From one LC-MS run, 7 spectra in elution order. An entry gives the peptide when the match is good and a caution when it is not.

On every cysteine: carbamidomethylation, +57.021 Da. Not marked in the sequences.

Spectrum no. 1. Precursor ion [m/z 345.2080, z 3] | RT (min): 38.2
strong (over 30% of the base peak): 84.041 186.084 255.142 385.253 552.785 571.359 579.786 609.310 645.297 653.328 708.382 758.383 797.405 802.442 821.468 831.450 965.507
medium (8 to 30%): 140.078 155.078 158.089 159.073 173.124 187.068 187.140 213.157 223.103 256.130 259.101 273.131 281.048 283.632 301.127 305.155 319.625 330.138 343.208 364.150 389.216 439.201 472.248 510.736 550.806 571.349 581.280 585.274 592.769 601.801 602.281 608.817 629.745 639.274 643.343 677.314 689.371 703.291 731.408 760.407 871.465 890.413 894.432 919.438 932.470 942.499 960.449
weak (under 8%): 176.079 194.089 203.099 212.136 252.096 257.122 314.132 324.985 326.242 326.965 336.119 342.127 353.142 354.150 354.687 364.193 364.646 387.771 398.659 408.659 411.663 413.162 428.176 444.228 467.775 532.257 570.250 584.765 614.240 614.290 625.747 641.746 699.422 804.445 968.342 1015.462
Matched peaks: [(213.16, "b_2"), (255.14, "y_2-NH3"), (305.16, "y_5++"), (326.24, "b_3"), (343.21, "y_3"), (354.69, "y_6++"), (467.78, "y_8++"), (472.25, "y_4"), (609.31, "y_5"), (708.38, "y_6"), (804.45, "y_7-NH3"), (821.47, "y_7")]
Best hit: VIIVHEAPR, probability 0.99
Cleavages seen: 6 of 8

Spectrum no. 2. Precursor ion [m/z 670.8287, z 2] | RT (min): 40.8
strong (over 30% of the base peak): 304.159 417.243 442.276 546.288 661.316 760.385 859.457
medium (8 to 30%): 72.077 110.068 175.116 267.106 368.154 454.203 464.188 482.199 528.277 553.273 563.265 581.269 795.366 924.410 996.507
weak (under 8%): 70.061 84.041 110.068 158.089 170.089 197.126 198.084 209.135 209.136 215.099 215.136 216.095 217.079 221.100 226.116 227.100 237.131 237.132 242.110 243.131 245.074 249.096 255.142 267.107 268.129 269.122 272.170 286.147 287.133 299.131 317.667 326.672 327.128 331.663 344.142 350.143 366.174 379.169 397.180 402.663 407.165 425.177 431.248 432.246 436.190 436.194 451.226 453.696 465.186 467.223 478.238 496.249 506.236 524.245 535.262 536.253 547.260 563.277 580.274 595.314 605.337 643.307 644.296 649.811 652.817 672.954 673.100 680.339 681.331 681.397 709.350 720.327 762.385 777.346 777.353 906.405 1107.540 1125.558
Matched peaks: [(110.07, "imm. H"), (158.09, "y_1-NH3"), (175.12, "y_1"), (198.08, "b_3-H2O"), (216.10, "b_3"), (267.11, "internal EH"), (286.15, "y_2-H2O"), (287.13, "y_2-NH3"), (304.16, "y_2"), (327.13, "b_4-H2O"), (331.66, "b_7-H2O++"), (368.15, "internal TEH"), (417.24, "y_3"), (425.18, "internal GTEH"), (453.70, "b_9-H2O++"), (454.20, "a_5"), (464.19, "b_5-H2O"), (467.22, "internal TEHV"), (482.20, "b_5"), (528.28, "y_4-H2O"), (546.29, "y_4"), (553.27, "a_6"), (563.27, "b_6-H2O"), (563.28, "y_9++"), (581.27, "b_6"), (643.31, "y_5-H2O"), (644.30, "y_5-NH3"), (661.32, "y_5"), (680.34, "b_7"), (760.39, "y_6"), (777.35, "b_8-H2O"), (795.37, "b_8"), (859.46, "y_7"), (906.41, "b_9-H2O"), (924.41, "b_9"), (996.51, "y_8"), (1107.54, "y_9-H2O"), (1125.56, "y_9")]
Best hit: GGTEHVVDEIER, probability 0.99
Cleavages seen: 9 of 11

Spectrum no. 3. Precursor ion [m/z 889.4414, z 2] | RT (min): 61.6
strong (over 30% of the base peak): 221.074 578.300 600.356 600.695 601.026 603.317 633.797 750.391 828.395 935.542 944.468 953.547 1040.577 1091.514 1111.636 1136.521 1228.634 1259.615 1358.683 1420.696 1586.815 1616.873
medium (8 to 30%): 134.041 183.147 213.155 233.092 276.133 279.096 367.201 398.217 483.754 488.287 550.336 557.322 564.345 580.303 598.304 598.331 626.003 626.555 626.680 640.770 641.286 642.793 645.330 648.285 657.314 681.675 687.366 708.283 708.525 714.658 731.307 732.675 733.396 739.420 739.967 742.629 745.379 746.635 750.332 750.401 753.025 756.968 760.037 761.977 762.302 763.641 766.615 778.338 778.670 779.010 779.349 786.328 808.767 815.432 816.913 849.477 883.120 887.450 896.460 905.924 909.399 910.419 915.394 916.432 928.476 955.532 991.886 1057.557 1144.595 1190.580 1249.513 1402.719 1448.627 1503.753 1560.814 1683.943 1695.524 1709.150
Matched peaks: [(279.10, "b_2"), (687.37, "b_6"), (733.40, "y_6"), (750.40, "y_13++"), (944.47, "y_8-H2O"), (1091.51, "y_9"), (1190.58, "y_10")]
Best hit: YDVPLVEDNPYGQLR, probability 0.90
Cleavages seen: 4 of 14

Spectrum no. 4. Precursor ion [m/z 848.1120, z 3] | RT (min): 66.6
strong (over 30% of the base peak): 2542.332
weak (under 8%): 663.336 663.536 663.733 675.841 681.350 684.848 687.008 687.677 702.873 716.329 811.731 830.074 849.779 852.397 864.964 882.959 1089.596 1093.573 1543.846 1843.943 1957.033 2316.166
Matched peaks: [(864.96, "y_16++"), (1089.60, "y_10"), (1843.94, "y_17"), (1957.03, "y_18"), (2316.17, "y_21"), (2542.33, "p")]
Best hit: LLMNNLDPEVAKDPENLIVYGGK, probability 0.60

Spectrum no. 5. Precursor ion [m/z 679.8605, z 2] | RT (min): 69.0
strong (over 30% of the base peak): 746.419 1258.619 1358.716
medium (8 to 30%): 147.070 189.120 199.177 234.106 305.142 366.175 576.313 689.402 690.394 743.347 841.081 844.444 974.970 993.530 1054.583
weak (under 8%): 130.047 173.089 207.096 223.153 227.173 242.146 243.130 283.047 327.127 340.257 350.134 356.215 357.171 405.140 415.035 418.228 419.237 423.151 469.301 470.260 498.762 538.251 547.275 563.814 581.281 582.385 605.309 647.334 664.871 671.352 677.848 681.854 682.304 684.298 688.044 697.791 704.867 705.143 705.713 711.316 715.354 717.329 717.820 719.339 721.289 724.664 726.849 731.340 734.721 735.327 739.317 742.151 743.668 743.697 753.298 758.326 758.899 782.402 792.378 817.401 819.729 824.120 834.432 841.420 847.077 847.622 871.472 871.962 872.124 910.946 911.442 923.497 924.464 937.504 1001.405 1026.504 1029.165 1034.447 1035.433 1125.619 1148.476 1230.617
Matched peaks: [(234.11, "y_2"), (243.13, "b_2"), (305.14, "y_3"), (356.22, "b_3"), (418.23, "y_4"), (470.26, "b_4"), (647.33, "y_6"), (671.35, "p-NH3++"), (923.50, "b_8-H2O"), (924.46, "b_8-NH3"), (1054.58, "b_9"), (1125.62, "b_10"), (1358.72, "p")]
Best hit: ELLNELQTIASQ, probability 0.90
Cleavages seen: 7 of 11
Protein match: Uncharacterized protein (CPM_0230, A0A1N5SKI5)

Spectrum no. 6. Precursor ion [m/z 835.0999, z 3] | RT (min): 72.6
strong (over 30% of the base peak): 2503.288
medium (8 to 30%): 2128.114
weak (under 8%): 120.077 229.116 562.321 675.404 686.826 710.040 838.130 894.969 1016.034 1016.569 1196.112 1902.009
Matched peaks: [(229.12, "b_2"), (562.32, "y_6"), (675.40, "y_7"), (710.04, "y_21+++"), (894.97, "y_18++"), (1016.03, "y_20++"), (1016.57, "y_11"), (1902.01, "y_19"), (2128.11, "y_21"), (2503.29, "p")]
Best hit: LDFPELGLHSNTYGGNLLASVASK, probability 0.90
Cleavages seen: 8 of 23
Protein match: Acetylornithine/N-succinyldiaminopimelate aminotransferase (CPM_0018, A0A1N5RZE8)

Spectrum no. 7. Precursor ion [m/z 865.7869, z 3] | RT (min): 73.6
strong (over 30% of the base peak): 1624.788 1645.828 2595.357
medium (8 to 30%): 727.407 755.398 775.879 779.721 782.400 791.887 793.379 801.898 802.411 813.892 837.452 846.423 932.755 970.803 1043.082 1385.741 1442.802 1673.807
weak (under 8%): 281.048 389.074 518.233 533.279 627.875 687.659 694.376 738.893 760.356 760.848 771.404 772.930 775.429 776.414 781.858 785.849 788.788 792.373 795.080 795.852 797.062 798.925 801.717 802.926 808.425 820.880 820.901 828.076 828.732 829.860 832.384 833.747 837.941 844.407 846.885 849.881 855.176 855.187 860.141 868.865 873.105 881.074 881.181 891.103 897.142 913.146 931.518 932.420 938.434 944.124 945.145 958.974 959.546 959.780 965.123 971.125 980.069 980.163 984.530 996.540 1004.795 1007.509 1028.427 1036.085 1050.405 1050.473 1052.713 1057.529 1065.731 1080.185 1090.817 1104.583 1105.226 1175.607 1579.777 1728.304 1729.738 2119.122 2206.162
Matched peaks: [(772.93, "y_15++"), (931.52, "y_18++"), (938.43, "b_8"), (2119.12, "y_20"), (2206.16, "y_21"), (2595.36, "p")]
Best hit: EFLSQEFGISLTDDTGIGIKPISK, probability 0.60

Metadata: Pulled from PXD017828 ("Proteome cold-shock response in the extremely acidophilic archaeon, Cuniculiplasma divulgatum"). The sample analysed here came from Cuniculiplasma divulgatum. The digestion used trypsin.